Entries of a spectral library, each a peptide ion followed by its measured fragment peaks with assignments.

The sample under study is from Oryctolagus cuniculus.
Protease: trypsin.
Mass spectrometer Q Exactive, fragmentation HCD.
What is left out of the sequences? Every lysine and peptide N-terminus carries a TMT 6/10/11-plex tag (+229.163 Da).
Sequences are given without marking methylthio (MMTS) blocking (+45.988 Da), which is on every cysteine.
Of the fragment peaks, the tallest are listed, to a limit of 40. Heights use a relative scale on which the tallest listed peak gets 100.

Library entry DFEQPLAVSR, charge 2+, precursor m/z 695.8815
112.896 14
152.004 14
158.092 21 y1-NH3
175.119 70 y1
178.203 15
183.149 18
207.832 14
220.478 15
228.754 30
230.170 41 intact tag
245.124 17 y2-NH3
273.212 22
282.181 43 internal PLA
321.471 16
330.335 16
345.197 44 b1
350.470 14
375.481 19
395.297 21
492.264 30 b2
494.587 17
571.790 17
602.384 17
621.309 33 b3
642.393 41 y6
739.224 18
749.365 100 b4
959.503 22 b6
1030.532 26 b7
1046.557 64 y9
1053.709 17
1095.617 21
1232.620 22
1233.622 27
1234.620 34
1236.636 42
Probability: 99%

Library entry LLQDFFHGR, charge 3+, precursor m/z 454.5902
101.071 11 Imm-Q
110.072 37 Imm-H
116.091 6
119.848 5
120.081 100 Imm-F
155.551 5
158.093 7 y1-NH3
161.615 5
166.061 6
174.474 5
175.119 8 y1
185.103 24 y3 2+
190.230 5
230.170 21 intact tag
232.141 19 y2
285.135 11 internal FH
315.259 16 a1
318.777 6
343.254 38 b1
350.119 5
352.172 7 y3-NH3
369.200 32 y3
382.467 6
401.691 5
407.349 5
456.338 22 b2
457.748 5
516.267 23 y4
561.601 6
658.746 5
663.335 8 y5
682.394 8 b4-NH3
699.424 20 b4
920.356 6
1144.882 6
1385.662 6
Probability: 99%

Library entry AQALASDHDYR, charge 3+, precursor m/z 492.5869
101.071 5 Imm-Q
102.055 4
110.072 62 Imm-H
116.071 4
136.076 8 Imm-Y
158.092 8 y1-NH3
159.091 7
175.119 31 y1
201.139 13
206.092 5
215.137 9
225.098 5 internal DH-CO
230.170 12 intact tag
251.102 4
253.093 16 internal DH
273.212 7 a1
295.637 13 y4 2+
301.207 27 b1
318.234 15
321.157 8 y2-NH3
335.632 5
338.182 95 y2
353.150 4 y5 2+
368.120 6 internal DHD
401.271 11 a2
426.266 5
429.266 91 b2
453.209 14 y3
455.151 8 internal SDHD
472.308 30 a3
500.303 100 b3
526.188 6
585.391 7 a4
590.267 28 y4
613.387 20 b4
684.424 7 b5
705.291 8 y5
792.326 17 y6
863.364 20 y7
886.479 5 b7
Probability: 99%